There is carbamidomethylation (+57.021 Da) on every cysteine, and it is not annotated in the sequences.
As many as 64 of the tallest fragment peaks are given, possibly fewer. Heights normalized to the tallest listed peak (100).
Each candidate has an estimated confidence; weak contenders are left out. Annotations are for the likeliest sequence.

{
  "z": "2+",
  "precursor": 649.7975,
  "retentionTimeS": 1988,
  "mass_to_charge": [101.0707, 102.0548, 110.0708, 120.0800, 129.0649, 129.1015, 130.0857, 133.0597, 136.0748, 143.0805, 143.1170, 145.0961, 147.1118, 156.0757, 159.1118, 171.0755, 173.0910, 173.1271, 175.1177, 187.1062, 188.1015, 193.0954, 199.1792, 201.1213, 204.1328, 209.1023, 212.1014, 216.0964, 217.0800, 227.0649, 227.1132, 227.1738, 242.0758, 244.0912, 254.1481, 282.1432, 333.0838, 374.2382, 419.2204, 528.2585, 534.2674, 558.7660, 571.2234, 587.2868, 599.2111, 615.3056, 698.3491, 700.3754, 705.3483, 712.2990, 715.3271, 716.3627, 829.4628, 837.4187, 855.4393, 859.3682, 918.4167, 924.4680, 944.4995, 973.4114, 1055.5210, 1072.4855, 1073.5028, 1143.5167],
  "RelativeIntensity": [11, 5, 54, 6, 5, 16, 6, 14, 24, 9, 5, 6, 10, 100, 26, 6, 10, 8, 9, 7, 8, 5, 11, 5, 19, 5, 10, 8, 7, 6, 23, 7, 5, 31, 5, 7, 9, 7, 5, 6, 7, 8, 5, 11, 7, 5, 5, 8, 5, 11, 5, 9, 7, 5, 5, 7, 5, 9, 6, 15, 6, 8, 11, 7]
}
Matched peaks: 156.0757 y1 +H | 227.1132 y2 +A | 587.2868 y5 +FNV | 700.3754 y6 +L | 837.4187 y7 +H | 419.2204 y7²⁺ | 924.4680 y8 +S | 1055.5210 y9 +M | 528.2585 y9²⁺ | 244.0912 b2 +DQ | 599.2111 b5 +MSH | 712.2990 b6 +L | 859.3682 b7 +F | 973.4114 b8 +N | 1072.4855 b9 +V | 1143.5167 b10 +A | 209.1023 y2-H2O | 227.0649 b2-NH3 | 216.0964 a2 | 571.2234 a5 | 101.0707 Q immonium | 110.0708 H immonium | 120.0800 F immonium
Candidate peptides:
1. DQMSHLFNVAH, probability 0.99
Modified residues: none | Theoretical neutral mass: 1297.5874 Da | Matched intensity: 50% | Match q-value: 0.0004 | Protein match: Multifunctional protein CAD (CAD, P27708) | Observed mass: 1297.580 Da | Residues whose order the peaks leave open: D1-Q2

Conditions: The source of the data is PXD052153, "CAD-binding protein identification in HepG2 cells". The sample was prepared from Homo sapiens. Anti-FLAG M2 agarose pull-down of FLAG-CAD from HepG2 cells, washed in ammonium bicarbonate, on-bead DTT/IAA reduction-alkylation and trypsin digestion, C18 cleanup; LC-MS/MS on Q Exactive. Sample conditions: strain: HepG2; material: cell lysate; genotype: stable expression of FLAG-tagged CAD; treatment: pull-down with bait FLAG-CAD; extract: anti-FLAG M2 affinity purification, on-bead tryptic digest. The sample was digested using trypsin. Note that the data were acquired on Q Exactive with HCD fragmentation.